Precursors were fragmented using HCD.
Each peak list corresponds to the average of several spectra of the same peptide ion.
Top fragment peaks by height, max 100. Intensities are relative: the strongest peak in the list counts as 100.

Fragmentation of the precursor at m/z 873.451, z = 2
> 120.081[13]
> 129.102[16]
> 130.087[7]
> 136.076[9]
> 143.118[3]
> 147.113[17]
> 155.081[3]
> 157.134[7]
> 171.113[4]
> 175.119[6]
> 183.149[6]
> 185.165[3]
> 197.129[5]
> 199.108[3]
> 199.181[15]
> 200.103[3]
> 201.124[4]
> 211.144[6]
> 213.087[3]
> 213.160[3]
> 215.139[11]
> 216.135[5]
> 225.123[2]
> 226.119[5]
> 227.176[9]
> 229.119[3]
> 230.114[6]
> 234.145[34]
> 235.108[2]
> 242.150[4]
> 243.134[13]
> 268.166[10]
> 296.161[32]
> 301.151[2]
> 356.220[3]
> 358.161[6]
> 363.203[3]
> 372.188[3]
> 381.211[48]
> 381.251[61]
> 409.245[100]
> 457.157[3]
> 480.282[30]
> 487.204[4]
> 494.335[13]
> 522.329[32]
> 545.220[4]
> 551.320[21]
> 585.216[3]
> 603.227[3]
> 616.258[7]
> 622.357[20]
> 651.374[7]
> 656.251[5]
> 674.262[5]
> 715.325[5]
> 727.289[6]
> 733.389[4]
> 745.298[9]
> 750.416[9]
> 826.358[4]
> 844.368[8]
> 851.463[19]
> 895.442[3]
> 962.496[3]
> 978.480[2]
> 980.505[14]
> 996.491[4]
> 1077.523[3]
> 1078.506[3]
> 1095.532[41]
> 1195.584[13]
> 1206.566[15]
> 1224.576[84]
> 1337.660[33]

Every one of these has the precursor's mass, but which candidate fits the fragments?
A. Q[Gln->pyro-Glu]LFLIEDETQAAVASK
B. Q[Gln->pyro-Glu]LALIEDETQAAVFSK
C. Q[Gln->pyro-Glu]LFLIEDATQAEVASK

B, i.e. Q[Gln->pyro-Glu]LALIEDETQAAVFSK. In terms of matched b and y ions, the counts are 4 for A, 20 for B and 4 for C.

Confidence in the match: 99%
Peak assignments: y1 (147.113) | y2 (234.145) | y3 (381.211) | y4 (480.282) | y5 (551.320) | y6 (622.357) | y7 (750.416) | y8 (851.463) | y9 (980.505) | y10 (1095.532) | y11 (1224.576) | y12 (1337.660) | b2 (225.123) | b3 (296.161) | b4 (409.245) | b5 (522.329) | b6 (651.374) | b8 (895.442) | b9 (996.491) | b11 (1195.584) | y1-H2O (129.102) | y1-NH3 (130.087) | y2-H2O (216.135) | y3-H2O (363.203) | y7-NH3 (733.389) | y9-H2O (962.496) | y10-H2O (1077.523) | y10-NH3 (1078.506) | y11-H2O (1206.566) | b9-H2O (978.480) | a2 (197.129) | a3 (268.166) | a4 (381.251) | a5 (494.335) | int AV-CO (143.118) | int AV (171.113) | int LI-CO (199.181) | int QA (200.103) | int IE-CO (215.139) | int LI (227.176) | int TQ (230.114) | int FS (235.108) | int AAV (242.150) | int IE (243.134) | int TQA (301.151) | int LIE (356.220) | int IED (358.161) | int TQAA (372.188) | int IEDE (487.204) | Imm-F (120.081)